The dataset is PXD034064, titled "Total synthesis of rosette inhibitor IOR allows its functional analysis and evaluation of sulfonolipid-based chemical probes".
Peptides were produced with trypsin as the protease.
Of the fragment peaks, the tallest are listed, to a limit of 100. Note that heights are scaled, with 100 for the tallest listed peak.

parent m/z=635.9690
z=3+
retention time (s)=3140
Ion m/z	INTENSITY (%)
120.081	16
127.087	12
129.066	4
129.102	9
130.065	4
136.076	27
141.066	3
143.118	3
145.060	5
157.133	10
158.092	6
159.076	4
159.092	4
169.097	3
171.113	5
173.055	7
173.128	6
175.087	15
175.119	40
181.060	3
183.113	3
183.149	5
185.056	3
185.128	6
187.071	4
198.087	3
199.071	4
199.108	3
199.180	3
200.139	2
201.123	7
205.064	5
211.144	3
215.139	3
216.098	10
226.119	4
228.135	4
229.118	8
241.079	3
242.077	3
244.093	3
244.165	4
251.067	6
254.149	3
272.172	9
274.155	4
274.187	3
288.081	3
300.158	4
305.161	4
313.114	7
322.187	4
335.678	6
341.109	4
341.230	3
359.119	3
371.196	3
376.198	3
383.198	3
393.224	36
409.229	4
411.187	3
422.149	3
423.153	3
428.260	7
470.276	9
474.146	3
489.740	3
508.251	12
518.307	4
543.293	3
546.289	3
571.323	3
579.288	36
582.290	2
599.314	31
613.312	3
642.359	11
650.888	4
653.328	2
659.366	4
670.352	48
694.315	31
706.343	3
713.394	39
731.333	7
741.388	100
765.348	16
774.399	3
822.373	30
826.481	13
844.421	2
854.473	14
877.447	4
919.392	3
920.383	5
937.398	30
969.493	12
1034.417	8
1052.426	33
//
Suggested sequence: RALEEAAIDN[Deamidated]GADADAFR
Est. probability: 0.99
PTMs: deamidation on N10 | Source protein: CCT-beta (PTSG_09309, F2UM94) | Protein positions: 138-155 | Protein's organism: Salpingoeca rosetta | Order not shown by the fragments: R1-L3
Assigned peaks: y1 175.119 | y2 322.187 | y3 393.224 | y4 508.251 | y5 579.288 | y6 694.315 | y7 765.348 | y8 822.373 | y9 937.398 | y10 1052.426 | b3 341.230 | b4 470.276 | b5 599.314 | b5++ 300.158 | b6 670.352 | b6++ 335.678 | b7 741.388 | b7++ 371.196 | b8 854.473 | b9 969.493 | y1-NH3 158.092 | y2-NH3 305.161 | y3-NH3 376.198 | y9-H2O 919.392 | y10-H2O 1034.417 | b5-NH3 582.290 | b6-NH3 653.328 | a5 571.323 | a6 642.359 | a7 713.394 | a8 826.481 | internal-GA 129.066 | internal-N[Deamidated]G-CO 145.060 | internal-AL-CO 157.133 | internal-AD-CO 159.076 | internal-N[Deamidated]G 173.055 | internal-AL 185.128 | internal-AD 187.071 | internal-ID-CO 201.123 | internal-ID 229.118 | internal-N[Deamidated]GA 244.093 | internal-DN[Deamidated]G 288.081 | internal-DN[Deamidated]GA 359.119 | immonium F 120.081